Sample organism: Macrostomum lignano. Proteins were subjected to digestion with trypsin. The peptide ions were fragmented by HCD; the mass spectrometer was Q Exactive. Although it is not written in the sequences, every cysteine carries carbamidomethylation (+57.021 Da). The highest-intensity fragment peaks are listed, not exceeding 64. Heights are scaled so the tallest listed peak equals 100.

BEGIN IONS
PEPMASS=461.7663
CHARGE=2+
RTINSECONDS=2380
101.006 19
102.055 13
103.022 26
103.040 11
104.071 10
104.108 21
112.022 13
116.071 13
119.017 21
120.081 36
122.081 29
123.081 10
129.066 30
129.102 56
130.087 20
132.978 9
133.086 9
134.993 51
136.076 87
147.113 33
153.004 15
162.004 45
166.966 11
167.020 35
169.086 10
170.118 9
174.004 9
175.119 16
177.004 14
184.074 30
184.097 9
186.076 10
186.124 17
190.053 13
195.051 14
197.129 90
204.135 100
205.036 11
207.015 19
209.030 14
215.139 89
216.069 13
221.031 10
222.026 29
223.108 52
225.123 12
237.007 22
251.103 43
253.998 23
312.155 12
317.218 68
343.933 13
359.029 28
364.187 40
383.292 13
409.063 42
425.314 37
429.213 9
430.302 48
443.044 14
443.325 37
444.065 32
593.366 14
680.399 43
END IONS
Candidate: EISYLLGK
Probability correct: 0.99
Other contenders: none close
Modified residues: none
Formula: C43H71N9O13
Calculated monoisotopic mass: 921.5171 Da
Matched intensity: 37%
Backbone bonds with an ion: 6 of 7
Neutral mass: 921.518 Da
Residues whose order the peaks leave open: E1-I2
Interpreted peaks: 204.135 (y2), 215.139 (a2), 136.076 (imm. Y), 317.218 (y3), 129.102 (y1-H2O), 430.302 (y4), 680.399 (y6), 364.187 (internal ISY), 147.113 (y1), 130.087 (y1-NH3), 186.124 (y2-H2O), 593.366 (y5), 102.055 (a1), 225.123 (b2-H2O), 312.155 (b3-H2O)